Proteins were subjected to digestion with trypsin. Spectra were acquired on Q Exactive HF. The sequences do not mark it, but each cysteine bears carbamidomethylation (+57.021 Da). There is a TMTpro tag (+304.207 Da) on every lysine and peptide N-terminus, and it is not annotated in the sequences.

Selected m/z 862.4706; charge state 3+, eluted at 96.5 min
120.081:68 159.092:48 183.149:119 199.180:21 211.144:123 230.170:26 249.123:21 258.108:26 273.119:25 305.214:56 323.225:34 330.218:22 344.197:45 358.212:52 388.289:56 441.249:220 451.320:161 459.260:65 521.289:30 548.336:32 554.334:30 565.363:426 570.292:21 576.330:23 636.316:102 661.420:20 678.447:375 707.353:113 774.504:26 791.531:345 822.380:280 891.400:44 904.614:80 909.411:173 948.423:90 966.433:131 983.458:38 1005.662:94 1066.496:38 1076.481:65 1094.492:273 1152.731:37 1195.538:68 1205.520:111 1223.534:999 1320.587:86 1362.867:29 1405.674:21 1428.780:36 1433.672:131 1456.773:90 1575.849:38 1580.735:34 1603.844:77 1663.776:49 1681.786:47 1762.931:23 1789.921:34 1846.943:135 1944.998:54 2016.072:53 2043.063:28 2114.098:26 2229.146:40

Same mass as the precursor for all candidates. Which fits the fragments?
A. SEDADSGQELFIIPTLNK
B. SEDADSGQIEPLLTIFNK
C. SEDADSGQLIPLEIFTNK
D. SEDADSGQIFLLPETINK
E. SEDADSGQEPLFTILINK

Option: E; peptide: SEDADSGQEPLFTILINK. Matched b and y ions by option: 12 for A, 11 for B, 9 for C, 10 for D and 20 for E.

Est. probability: 99%
Annotation: 451.320 = y1, 565.363 = y2, 678.447 = y3, 791.531 = y4, 904.614 = y5, 1005.662 = y6, 1152.731 = y7, 1362.867 = y9, 521.289 = b2, 636.316 = b3, 707.353 = b4, 822.380 = b5, 909.411 = b6, 966.433 = b7, 1094.492 = b8, 1223.534 = b9, 1320.587 = b10, 1433.672 = b11, 1580.735 = b12, 1681.786 = b13, 548.336 = y2-NH3, 661.420 = y3-NH3, 774.504 = y4-NH3, 891.400 = b6-H2O, 948.423 = b7-H2O, 1076.481 = b8-H2O, 1205.520 = b9-H2O, 1663.776 = b13-H2O, 1066.496 = a8, 1195.538 = a9, 1405.674 = a11, 183.149 = int(PL-CO), 211.144 = int(PL), 249.123 = int(FT), 258.108 = int(QE), 273.119 = int(SGQ), 358.212 = int(PLF), 459.260 = int(PLFT), 120.081 = Imm-F, 305.214 = whole tag